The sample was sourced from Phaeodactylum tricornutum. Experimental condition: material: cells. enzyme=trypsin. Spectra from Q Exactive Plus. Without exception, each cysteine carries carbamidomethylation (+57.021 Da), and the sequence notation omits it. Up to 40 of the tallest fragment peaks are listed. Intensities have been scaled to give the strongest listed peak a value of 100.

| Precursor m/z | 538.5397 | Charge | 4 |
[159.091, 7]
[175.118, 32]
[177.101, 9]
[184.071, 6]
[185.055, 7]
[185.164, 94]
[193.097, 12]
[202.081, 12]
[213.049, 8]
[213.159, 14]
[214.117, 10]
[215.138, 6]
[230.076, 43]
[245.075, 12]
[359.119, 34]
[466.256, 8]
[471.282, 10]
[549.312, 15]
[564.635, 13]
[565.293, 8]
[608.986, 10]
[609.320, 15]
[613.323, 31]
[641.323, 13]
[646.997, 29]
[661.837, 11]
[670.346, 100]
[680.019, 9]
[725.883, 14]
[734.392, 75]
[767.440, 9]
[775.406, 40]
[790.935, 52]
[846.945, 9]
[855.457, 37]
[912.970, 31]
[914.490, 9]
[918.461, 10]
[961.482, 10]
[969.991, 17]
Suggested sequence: LVNDELKNFFRPEFLNR
Chance of being right: 0.99
PTMs: none | Elemental formula: C99H151N27O27 | Calculated mass: 2150.1273 Da | Precursor error: +1.1 ppm | Intensity explained: 86% | Backbone bonds with an ion: 12 of 16 | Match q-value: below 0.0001 | Protein match: ATP-dependent clp protease ATP-binding subunit (clpC, A0A6B9XNB8) | Residues: 726-742 | Organism: Phaeodactylum tricornutum
What each peak is: y1 (175.118), a2 (185.164), internal ND-28 (202.081), b2 (213.159), internal VN (214.117), internal ND (230.076), internal DE (245.075), internal NDE (359.119), y7^2+ (466.256), y4 (549.312), y14^3+ (608.986), y14^3+ 13C (609.320), y9^2+ (613.323), y15^3+ (646.997), y10-17^2+ (661.837), y10^2+ (670.346), y16^3+ (680.019), y11-17^2+ (725.883), y11^2+ (734.392), y6 (775.406), y12^2+ (790.935), y13-17^2+ (846.945), y13^2+ (855.457), y14^2+ (912.970), y15-17^2+ (961.482), y15^2+ (969.991)